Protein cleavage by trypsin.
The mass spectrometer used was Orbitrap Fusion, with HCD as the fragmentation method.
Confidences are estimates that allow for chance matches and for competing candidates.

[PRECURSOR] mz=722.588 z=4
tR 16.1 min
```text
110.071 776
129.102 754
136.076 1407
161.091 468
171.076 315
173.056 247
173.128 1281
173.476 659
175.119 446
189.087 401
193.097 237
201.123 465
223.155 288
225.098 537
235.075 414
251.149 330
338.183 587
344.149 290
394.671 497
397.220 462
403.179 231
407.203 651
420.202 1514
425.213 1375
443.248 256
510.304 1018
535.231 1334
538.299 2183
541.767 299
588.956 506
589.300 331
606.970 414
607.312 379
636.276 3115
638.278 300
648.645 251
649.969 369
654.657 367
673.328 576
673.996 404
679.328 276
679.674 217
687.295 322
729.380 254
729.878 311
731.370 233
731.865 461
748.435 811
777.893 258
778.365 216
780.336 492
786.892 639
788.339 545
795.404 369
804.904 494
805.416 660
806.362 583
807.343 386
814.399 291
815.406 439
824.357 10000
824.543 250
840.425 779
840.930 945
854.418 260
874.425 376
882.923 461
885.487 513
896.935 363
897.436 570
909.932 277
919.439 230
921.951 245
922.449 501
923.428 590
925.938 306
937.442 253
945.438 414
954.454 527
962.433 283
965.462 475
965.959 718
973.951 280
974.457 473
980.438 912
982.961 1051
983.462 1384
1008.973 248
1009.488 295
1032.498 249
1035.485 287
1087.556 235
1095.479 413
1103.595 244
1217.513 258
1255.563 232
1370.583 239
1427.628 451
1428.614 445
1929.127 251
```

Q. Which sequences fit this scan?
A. SLSHLPLHSNK(gg)EDGYDGVTSTDNMR, probability 99%

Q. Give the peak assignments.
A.
y1 175.119
y3 420.202
y4 535.231
y5 636.276
y7 824.357
y8 923.428
y9 980.438
y10 1095.479
b2 201.123
b4 425.213
b5 538.299
b7 748.435
b8 885.487
b8²⁺ 443.248
b12²⁺ 729.380
b13²⁺ 786.892
b14²⁺ 815.406
b15²⁺ 896.935
b16²⁺ 954.454
b17²⁺ 982.961
b18²⁺ 1032.498
y3-NH3 403.179
y7-NH3 807.343
y9-H2O 962.433
b4-H2O 407.203
b13-H2O²⁺ 777.893
b16-H2O²⁺ 945.438
b17-H2O²⁺ 973.951
b17-NH3²⁺ 974.457
a2 173.128
a4 397.220
a5 510.304
int(TS-CO) 161.091
int(TS-H2O) 171.076
int(DG) 173.056
int(TS) 189.087
int(HL-CO) 223.155
int(SH) 225.098
int(HL) 251.149
int(LSH) 338.183
Imm-H 110.071
Imm-Y 136.076
b12²⁺ M+1 729.878
b15²⁺ M+1 897.436
b17²⁺ M+1 983.462

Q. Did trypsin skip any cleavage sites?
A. Missed sites: 0.

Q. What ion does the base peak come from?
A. Ion y7 is the peak at m/z 824.357: the last 7 residues (TSTDNMR), charge 1+.